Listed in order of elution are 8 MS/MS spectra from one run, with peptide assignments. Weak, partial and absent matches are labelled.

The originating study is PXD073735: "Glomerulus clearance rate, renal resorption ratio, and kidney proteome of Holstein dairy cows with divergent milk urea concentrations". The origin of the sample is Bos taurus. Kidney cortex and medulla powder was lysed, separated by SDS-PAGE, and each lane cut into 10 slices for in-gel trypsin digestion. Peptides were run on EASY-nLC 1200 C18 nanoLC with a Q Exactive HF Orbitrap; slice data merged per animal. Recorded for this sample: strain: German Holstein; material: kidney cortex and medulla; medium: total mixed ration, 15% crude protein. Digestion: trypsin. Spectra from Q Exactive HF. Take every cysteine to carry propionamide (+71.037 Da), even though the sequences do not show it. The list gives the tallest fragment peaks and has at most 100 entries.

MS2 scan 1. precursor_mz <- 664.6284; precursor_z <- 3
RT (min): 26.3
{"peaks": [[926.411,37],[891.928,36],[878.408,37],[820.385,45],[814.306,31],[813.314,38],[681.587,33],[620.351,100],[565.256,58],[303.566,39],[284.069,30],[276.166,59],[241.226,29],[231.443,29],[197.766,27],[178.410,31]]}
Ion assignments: 276.17 y2 | 565.26 y5 | 820.39 y8 | 813.31 b7 | 926.41 b8
Putative peptide: AEHMETNLSTGPSASSDTR at M+1 [medium]; else AEHMETN(+0.98)LSTGPSASSDTR [very low]

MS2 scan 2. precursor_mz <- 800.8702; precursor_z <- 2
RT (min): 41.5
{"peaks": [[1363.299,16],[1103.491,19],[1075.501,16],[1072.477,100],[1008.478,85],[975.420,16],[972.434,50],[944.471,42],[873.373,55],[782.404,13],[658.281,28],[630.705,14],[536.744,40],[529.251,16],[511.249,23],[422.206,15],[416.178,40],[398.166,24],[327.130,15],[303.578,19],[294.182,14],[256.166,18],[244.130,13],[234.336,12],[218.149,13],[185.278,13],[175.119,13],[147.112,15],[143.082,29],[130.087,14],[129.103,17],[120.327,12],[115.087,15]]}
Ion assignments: 147.11 y1 | 218.15 y2 | 658.28 y6 | 975.42 y9 | 1072.48 y10 | 536.74 y10++ | 143.08 b2 | 256.17 b3 | 129.10 y1-H2O | 130.09 y1-NH3 | 1008.48 y10-CH4SO | 511.25 b6-H2O | 115.09 a2
Putative peptide: AALDGTPGM(+15.99)IGYGM(+31.99)AK [very low]

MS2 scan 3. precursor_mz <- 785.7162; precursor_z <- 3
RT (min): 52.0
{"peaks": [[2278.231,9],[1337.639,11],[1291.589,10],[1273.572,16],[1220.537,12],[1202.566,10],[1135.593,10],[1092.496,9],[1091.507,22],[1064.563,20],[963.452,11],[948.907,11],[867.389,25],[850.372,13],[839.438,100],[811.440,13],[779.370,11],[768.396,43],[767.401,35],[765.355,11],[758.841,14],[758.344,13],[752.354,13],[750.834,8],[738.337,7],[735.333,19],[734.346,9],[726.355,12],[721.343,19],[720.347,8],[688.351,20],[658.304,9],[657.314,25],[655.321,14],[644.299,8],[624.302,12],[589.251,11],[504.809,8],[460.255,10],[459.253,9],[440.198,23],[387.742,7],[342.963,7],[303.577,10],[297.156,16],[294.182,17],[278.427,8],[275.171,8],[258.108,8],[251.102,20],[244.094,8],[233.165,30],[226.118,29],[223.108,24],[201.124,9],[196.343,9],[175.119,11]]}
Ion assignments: nothing assigned
Putative peptide: none found

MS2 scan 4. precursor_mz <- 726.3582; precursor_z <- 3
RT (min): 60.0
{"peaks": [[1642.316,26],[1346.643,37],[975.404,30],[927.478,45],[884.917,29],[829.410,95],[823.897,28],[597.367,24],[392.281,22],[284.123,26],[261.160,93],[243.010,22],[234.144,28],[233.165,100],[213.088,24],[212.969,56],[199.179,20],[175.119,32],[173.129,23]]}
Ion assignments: 234.14 y2 | 597.37 y5 | 927.48 y9 | 1346.64 y13 | 829.41 y16++ | 261.16 b2 | 884.92 y17-H2O++ | 233.17 a2
Putative peptide: LFEEPTLSSCAGSADHLLSK at M+1 [fairly high]
Elemental formula: C94H150N24O33S
Explained intensity: 59%

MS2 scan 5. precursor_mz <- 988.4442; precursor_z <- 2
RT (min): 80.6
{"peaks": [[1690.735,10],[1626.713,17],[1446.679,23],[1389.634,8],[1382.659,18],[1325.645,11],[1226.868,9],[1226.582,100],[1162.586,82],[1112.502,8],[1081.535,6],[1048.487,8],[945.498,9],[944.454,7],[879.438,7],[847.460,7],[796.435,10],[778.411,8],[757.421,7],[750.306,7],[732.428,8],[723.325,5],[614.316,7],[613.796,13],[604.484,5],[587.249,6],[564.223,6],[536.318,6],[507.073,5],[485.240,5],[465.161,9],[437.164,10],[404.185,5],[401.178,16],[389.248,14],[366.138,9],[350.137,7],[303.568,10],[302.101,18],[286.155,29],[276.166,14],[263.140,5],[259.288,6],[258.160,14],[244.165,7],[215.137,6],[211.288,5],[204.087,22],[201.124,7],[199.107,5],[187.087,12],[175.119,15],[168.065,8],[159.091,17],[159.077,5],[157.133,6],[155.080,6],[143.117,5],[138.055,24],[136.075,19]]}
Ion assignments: 175.12 y1 | 276.17 y2 | 389.25 y3 | 536.32 y4 | 796.44 y6 | 1226.58 y9 | 613.80 y9++ | 1389.63 y10 | 1446.68 y11 | 1690.74 y13 | 286.16 b2 | 401.18 b3 | 587.25 b5 | 750.31 b6 | 847.46 y7-CH4SO | 1112.50 y8-NH3 | 1162.59 y9-CH4SO | 1325.65 y10-CH4SO | 258.16 a2 | 215.14 internal-IT | 465.16 internal-DEGY | 136.08 immonium Y | 159.09 immonium W
Putative peptide: VWDEGYPW(+31.99)DM(+15.99)LFITR [fairly high]
Elemental formula: C92H126N20O27S
Explained intensity: 58%

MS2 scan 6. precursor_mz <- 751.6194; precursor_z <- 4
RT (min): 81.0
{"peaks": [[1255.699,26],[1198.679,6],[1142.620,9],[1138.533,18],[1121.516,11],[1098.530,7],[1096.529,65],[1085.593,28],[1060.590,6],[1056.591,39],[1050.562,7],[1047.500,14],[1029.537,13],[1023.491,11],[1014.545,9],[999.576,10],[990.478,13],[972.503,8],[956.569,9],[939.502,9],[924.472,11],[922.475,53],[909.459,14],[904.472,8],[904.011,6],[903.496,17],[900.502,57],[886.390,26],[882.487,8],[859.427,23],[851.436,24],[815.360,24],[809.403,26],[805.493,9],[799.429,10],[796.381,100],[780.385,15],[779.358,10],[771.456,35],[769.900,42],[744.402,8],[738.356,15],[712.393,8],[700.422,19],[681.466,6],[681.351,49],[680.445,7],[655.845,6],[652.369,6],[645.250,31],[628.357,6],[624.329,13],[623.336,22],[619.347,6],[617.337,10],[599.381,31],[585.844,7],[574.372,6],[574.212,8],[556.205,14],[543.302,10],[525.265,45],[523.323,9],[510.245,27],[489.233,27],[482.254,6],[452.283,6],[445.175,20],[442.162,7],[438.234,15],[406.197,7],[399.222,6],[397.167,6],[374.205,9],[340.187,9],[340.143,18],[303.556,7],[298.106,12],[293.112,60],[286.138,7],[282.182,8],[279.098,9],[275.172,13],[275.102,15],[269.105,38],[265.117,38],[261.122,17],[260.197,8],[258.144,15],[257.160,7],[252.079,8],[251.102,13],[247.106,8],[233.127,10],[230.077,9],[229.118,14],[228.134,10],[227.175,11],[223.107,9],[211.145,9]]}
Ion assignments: 275.17 y2 | 438.23 y3 | 525.27 y4 | 624.33 y5 | 681.35 y6 | 796.38 y7 | 909.46 y8 | 1023.49 y9 | 1138.53 y10 | 269.11 b2 | 340.14 b3 | 397.17 b4 | 510.25 b5 | 623.34 b6 | 738.36 b7 | 809.40 b8 | 922.48 b9 | 1050.56 b10 | 655.85 b12++ | 712.39 b13++ | 769.90 b14++ | 851.44 b15++ | 990.48 b17++ | 1047.50 b18++ | 257.16 y2-H2O | 258.14 y2-NH3 | 779.36 y7-NH3 | 1121.52 y10-NH3 | 904.47 b9-H2O | 482.25 a5 | 286.14 internal-LDG | 374.21 internal-PYL | 399.22 internal-GLID | 442.16 internal-DYY | 489.23 internal-PYLD | 556.21 internal-YYDN | 815.36 internal-PYLDYY
Putative peptide: MHAGLIDAIKPYLDYYDNLDGVSYQK at M+1 [high]
Elemental formula: C137H204N32O42S
Explained intensity: 44%

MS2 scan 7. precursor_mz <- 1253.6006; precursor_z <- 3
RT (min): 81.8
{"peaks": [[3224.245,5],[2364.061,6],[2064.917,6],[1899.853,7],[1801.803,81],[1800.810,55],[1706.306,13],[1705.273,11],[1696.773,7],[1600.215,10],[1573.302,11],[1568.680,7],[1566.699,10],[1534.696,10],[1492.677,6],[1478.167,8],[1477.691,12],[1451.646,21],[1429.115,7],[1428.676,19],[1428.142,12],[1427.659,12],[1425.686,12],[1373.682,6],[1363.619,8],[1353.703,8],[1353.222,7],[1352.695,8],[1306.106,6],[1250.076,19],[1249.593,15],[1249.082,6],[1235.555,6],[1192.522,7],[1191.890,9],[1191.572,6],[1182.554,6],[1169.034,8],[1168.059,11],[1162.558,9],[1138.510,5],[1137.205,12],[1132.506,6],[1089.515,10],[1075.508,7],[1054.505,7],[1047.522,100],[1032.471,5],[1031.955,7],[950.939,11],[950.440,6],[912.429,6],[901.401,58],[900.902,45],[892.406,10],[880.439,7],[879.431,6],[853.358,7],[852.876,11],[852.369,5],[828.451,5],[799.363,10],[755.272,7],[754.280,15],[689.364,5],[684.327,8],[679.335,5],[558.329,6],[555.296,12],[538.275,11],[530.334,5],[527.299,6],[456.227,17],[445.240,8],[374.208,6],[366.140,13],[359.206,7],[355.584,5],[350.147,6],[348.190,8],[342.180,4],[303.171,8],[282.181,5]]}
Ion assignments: 879.43 y8 | 1047.52 y10 | 1162.56 y11 | 1451.65 y14 | 1566.70 y15 | 852.37 y16++ | 1800.81 y17 | 900.90 y17++ | 1899.85 y18 | 950.44 y18++ | 1031.96 y19++ | 1249.08 y23++ | 1427.66 y26++ | 1534.70 y28++ | 1600.22 y29++ | 1705.27 y31++ | 348.19 b3 | 445.24 b4 | 558.33 b5 | 689.36 b6 | 892.41 y17-NH3++ | 1696.77 y31-NH3++ | 530.33 a5 | 350.15 internal-PHD | 374.21 internal-LYP | 852.88 y16++ isotope | 880.44 y8 isotope | 901.40 y17++ isotope | 950.94 y18++ isotope | 1249.59 y23++ isotope | 1801.80 y17 isotope
Putative peptide: ALYPLMN(+0.98)VEDLYGTLYVPHDGTMDPAGTCTSLAR at M+2 [medium]; else ALYPLMNVEDLYGTLYVPHDGTMDPAGTCTSLAR at M+3 [very low]

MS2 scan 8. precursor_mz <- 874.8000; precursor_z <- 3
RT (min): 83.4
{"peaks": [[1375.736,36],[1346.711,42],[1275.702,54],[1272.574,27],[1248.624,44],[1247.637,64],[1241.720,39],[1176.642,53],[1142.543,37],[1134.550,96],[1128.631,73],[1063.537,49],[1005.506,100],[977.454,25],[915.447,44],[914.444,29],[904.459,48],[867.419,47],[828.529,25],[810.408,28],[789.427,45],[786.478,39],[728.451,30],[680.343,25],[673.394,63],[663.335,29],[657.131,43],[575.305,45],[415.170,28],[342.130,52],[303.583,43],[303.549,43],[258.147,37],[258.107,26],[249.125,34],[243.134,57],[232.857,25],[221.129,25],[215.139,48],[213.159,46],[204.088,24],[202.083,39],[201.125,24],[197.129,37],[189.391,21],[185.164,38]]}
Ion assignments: 673.39 y5 | 786.48 y6 | 904.46 y14++ | 201.13 b2 | 1176.64 b10 | 810.41 b13++
Putative peptide: TVISNWIKYAQWEESLKEIQR at M+1 [medium]